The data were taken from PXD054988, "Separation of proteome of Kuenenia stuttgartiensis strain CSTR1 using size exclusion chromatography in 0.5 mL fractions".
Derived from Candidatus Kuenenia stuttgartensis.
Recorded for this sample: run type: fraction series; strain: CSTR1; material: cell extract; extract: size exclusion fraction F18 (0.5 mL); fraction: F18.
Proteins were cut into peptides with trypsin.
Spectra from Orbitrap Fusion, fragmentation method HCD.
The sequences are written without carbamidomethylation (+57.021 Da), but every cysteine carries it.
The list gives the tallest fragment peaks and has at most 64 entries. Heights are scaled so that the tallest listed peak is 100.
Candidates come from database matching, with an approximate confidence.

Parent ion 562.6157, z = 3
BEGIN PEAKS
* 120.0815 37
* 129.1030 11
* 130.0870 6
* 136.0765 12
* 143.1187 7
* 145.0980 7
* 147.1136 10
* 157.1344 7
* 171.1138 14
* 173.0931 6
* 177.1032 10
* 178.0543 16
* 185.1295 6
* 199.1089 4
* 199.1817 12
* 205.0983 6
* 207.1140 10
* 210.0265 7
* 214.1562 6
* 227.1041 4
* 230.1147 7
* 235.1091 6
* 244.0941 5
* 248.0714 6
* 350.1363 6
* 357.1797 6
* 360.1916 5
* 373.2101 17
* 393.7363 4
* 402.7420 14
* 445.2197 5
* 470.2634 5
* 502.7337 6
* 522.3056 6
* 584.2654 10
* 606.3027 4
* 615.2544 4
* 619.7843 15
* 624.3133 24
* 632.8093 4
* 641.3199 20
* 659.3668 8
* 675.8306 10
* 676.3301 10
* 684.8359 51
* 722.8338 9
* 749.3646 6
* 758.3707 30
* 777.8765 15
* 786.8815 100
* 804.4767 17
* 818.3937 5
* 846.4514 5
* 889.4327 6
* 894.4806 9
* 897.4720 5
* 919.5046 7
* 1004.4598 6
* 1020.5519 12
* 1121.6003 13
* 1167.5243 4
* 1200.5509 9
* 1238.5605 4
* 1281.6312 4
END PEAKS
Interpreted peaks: 147.1136 is y1 | 373.2101 is y3 | 804.4767 is y6 | 402.7420 is y6 2+ | 919.5046 is y7 | 1020.5519 is y8 | 1121.6003 is y9 | 1281.6312 is y10 | 641.3199 is y10 2+ | 684.8359 is y11 2+ | 758.3707 is y12 2+ | 786.8815 is y13 2+ | 171.1138 is b2 | 129.1030 is y1-H2O | 130.0870 is y1-NH3 | 393.7363 is y6-H2O 2+ | 632.8093 is y10-NH3 2+ | 675.8306 is y11-H2O 2+ | 749.3646 is y12-H2O 2+ | 777.8765 is y13-H2O 2+ | 1167.5243 is b10-H2O | 584.2654 is b10-H2O 2+ | 143.1187 is a2 | 177.1032 is internal GF-CO | 199.1089 is internal PE-CO | 205.0983 is internal GF | 207.1140 is internal FS-CO | 227.1041 is internal PE | 235.1091 is internal FS | 248.0714 is internal SC | 120.0815 is F immonium | 676.3301 is y11-H2O 2+ 13C
Candidate sequences:
* IGFSCTTDFRKPEK [99%]
PTMs: only the fixed ones
Formula: C74H116N20O23S
Bonds covered: 10 of 13
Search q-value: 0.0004
Observed mass: 1684.825 Da
Order not shown by the fragments: F9-K11, P12-E13